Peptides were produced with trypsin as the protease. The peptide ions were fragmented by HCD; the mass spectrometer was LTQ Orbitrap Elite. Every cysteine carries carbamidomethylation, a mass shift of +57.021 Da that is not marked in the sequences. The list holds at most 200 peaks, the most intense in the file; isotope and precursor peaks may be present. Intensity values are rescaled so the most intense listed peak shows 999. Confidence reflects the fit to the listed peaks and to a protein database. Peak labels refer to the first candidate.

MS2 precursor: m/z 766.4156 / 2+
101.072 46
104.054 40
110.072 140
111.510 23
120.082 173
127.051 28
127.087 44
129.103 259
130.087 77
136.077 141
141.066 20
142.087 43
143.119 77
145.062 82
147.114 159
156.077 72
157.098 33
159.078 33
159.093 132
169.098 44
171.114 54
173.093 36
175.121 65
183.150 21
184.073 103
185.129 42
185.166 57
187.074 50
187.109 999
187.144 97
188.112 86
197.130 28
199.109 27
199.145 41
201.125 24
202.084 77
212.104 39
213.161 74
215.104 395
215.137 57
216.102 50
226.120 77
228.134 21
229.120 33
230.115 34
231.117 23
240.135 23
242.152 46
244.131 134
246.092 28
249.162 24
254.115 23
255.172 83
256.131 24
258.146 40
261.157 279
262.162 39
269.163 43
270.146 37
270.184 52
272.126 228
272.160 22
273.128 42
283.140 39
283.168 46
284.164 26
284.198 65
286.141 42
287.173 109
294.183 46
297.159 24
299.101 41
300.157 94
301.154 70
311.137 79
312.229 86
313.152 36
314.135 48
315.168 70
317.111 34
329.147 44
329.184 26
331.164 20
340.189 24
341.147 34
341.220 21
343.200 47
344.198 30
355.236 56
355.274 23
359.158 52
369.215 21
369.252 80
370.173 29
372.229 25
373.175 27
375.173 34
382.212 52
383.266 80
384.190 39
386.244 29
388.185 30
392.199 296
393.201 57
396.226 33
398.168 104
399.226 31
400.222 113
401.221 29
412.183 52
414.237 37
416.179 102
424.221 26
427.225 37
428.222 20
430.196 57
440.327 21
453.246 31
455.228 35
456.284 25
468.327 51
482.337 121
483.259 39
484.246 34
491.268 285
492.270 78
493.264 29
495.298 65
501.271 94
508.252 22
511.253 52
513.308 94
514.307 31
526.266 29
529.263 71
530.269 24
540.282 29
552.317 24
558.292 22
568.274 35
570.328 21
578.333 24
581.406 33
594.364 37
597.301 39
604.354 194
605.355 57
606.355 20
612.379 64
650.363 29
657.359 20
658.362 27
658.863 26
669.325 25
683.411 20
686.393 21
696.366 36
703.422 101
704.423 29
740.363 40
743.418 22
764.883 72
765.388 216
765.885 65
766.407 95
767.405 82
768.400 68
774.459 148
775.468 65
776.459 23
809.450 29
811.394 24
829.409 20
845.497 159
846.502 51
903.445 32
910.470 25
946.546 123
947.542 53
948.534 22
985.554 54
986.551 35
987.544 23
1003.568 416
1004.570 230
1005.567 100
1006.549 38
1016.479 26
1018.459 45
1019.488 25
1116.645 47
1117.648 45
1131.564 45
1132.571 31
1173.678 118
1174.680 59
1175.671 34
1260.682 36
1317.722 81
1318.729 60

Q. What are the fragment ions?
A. y1+ 147.114, y2+ 261.157, y3+ 392.199, y4+ 491.268, y5+ 604.354, y6+ 703.422, y7+ 774.459, y8+ 845.497, y9+ 946.546, y10+ 1003.568, y11+ 1116.645, y12+ 1173.678, y14+ 1317.722, b2+ 215.104, b3+ 272.126, b4+ 359.158, b5+ 416.179, b6+ 529.263, b10+ 829.409, y1-H2O+ 129.103, y1-NH3+ 130.087, y3-NH3+ 375.173, y6-NH3+ 686.393, y10-H2O+ 985.554, y12-H2O++ 578.333, y14-H2O++ 650.363, b3-H2O+ 254.115, b4-H2O+ 341.147, b5-H2O+ 398.168, b6-H2O+ 511.253, b7-H2O+ 568.274, b8-H2O+ 669.325, b9-H2O+ 740.363, b10-H2O+ 811.394, b11-H2O+ 910.470, a2+ 187.109, a3+ 244.131, a4+ 331.164, a5+ 388.185, a6+ 501.271, internal-GS-H2O 127.051, internal-GT-H2O 141.066, internal-GL-CO 143.119, internal-GS 145.062, internal-VG 157.098, internal-GT 159.078, internal-GL 171.114, internal-TA 173.093, internal-GSG-H2O 184.073, internal-VI-CO 185.166, internal-GSG 202.084, internal-GTA-H2O 212.104, internal-VI 213.161, internal-GLG 228.134, internal-GTA 230.115, internal-VM 231.117, internal-SGL-H2O 240.135, internal-AAV 242.152, internal-MN 246.092, internal-SGL 258.146, internal-LGT 272.160, internal-AVI 284.198, internal-VGSG 301.154, internal-VIV 312.229, internal-GSGL 315.168, internal-GLGT 329.184, internal-LGTA 343.200, internal-AAVI 355.236, internal-AVIV 383.266, immonium M 104.054, a2+ 13C 188.112, y2+ 13C 262.162, b3+ 13C 273.128, y3+ 13C 393.201, y4+ 13C 492.270, b6+ 13C 530.269, y5+ 13C 605.355, y5+ 13C2 606.355, y6+ 13C 704.423, y7+ 13C 775.468, y8+ 13C 846.502, y9+ 13C 947.542, y10-H2O+ 13C 986.551, y10+ 13C 1004.570, y10+ 13C2 1005.567, y11+ 13C 1117.648, y12+ 13C 1174.680, y14+ 13C 1318.729

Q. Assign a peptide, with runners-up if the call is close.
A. DVGSGLGTAAVIVMNK 0.99

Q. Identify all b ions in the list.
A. b2, b3, b4, b5, b6 and b10.